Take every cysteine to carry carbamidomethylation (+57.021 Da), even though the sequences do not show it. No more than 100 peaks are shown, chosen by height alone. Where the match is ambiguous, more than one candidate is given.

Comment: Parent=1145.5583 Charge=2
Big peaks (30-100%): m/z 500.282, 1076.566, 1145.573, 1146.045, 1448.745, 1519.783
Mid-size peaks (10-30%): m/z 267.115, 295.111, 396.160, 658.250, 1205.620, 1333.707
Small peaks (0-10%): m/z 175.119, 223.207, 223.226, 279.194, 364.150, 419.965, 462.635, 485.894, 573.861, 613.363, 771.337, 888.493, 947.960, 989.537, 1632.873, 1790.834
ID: MYTFDIADKESTFQIPVER
Confidence: 99%
Also possible: none close
Molecular formula: C103H156N24O33S
Mass error: +1.4 ppm
Protein match: Putative membrane alanyl aminopeptidase (NVIE_018390, A0A060HHL3)
Protein's organism: Nitrososphaera viennensis
Order taken from the database: M1-Y2, F4-D5, F13-Q14, P16-E18
Annotated peaks: 175.119 y1+; 267.115 a2+; 295.111 b2+; 364.150 int TFD; 396.160 b3+; 500.282 y4+; 613.363 y5+; 658.250 b5+; 771.337 b6+; 888.493 y7+; 989.537 y8+; 1076.566 y9+; 1205.620 y10+; 1333.707 y11+; 1448.745 y12+; 1519.783 y13+; 1632.873 y14+; 1790.834 b15+

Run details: The sample derives from Nitrososphaera viennensis EN76. Enzyme: trypsin. Run on Q Exactive Plus. Fragment m/z values are singly charged equivalents where a charge could be assigned, and as recorded otherwise.